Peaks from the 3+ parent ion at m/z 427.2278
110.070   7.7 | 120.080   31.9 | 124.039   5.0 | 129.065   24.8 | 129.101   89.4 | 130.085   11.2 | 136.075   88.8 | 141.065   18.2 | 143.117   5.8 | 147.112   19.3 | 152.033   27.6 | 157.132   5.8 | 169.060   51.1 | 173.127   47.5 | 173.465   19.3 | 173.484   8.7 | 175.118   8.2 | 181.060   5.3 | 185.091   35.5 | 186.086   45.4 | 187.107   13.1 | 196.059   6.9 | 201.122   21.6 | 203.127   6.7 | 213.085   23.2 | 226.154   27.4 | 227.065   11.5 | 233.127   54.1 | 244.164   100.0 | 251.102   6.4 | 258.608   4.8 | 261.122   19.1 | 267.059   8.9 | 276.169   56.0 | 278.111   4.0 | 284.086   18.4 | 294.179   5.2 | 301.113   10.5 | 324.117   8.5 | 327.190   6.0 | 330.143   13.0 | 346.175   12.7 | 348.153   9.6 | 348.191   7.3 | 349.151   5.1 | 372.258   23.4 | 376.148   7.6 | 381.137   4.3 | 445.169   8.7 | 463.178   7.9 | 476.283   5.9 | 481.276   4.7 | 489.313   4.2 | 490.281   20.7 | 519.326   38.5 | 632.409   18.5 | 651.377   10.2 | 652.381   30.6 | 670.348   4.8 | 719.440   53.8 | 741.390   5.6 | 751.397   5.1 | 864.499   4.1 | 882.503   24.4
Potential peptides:
  GQDPYSIFKPK, 99%
Modifications: none
Elemental formula: C60H90N14O17
Error: +0.6 ppm
Explained intensity: 77%
Bonds covered: 9 of 10
Neutral mass: 1278.662 Da
Order taken from the database: G1-Q2
Peak identities: {"120.080": "imm(F)", "129.101": "y1-H2O", "130.085": "y1-NH3", "136.075": "imm(Y)", "147.112": "y1", "169.060": "b2-NH3", "173.127": "SI-CO internal", "185.091": "DP-CO internal", "186.086": "b2", "201.122": "SI internal", "213.085": "DP internal", "226.154": "y2-H2O", "233.127": "PY-CO internal", "244.164": "y2", "251.102": "YS internal", "261.122": "PY internal", "276.169": "FK internal", "284.086": "b3-NH3", "301.113": "b3", "327.190": "y8+++", "330.143": "PYS-H2O internal", "348.153": "PYS internal", "348.191": "SIF internal", "372.258": "y3", "376.148": "DPY internal", "381.137": "b4-NH3", "463.178": "DPYS internal", "476.283": "SIFK internal", "481.276": "y8-H2O++", "490.281": "y8++", "519.326": "y4", "632.409": "y5", "719.440": "y6", "864.499": "y7-H2O", "882.503": "y7"}

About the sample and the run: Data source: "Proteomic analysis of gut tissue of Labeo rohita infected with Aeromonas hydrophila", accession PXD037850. Sample origin: Labeo rohita. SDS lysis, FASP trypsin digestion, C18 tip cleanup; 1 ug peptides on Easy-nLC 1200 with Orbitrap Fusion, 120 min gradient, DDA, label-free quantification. Proteins were proteolysed with trypsin. Note that the data were acquired on Orbitrap Fusion with HCD fragmentation.